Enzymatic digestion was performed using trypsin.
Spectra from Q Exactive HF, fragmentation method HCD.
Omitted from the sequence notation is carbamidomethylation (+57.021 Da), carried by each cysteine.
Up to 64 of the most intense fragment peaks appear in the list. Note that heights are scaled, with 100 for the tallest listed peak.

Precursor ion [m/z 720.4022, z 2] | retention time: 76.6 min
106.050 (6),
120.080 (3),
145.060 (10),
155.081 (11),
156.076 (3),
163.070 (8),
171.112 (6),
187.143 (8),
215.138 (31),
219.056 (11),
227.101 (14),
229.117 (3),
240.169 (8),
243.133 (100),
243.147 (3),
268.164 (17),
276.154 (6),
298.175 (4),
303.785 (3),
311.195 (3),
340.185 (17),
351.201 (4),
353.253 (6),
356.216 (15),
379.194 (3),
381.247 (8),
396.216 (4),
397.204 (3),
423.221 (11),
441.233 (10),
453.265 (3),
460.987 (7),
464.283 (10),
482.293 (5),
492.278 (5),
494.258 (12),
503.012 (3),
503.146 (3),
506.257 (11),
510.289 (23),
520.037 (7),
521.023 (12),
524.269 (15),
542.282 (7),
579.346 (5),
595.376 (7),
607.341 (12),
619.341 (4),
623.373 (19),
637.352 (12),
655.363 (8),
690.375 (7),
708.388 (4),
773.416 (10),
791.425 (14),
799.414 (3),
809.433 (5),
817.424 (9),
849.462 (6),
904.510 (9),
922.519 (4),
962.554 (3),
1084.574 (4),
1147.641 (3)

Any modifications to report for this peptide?
No reportable modification.

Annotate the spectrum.
106.050 y1 | 163.070 y2 | 276.154 y3 | 817.424 y8 | 1084.574 y11 | 243.133 b2 | 356.216 b3 | 453.265 b4 | 510.289 b5 | 623.373 b6 | 849.462 b8 | 962.554 b9 | 145.060 y2-18 | 799.414 y8-18 | 492.278 b5-18 | 215.138 a2 | 482.293 a5 | 595.376 a6 | 155.081 PG internal | 171.112 GL internal | 227.101 PE internal | 268.164 IPG internal | 340.185 EIP internal | 381.247 IPGL internal | 397.204 EIPG internal | 441.233 PELT internal | 494.258 PGLPE internal | 542.282 PELTT internal | 607.341 PGLPEL internal | 655.363 PELTTI internal

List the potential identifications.
1. LEIPGLPELTTIGS (99%)

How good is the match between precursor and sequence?
A theoretical m/z of 720.4032 puts the error at -1.4 ppm.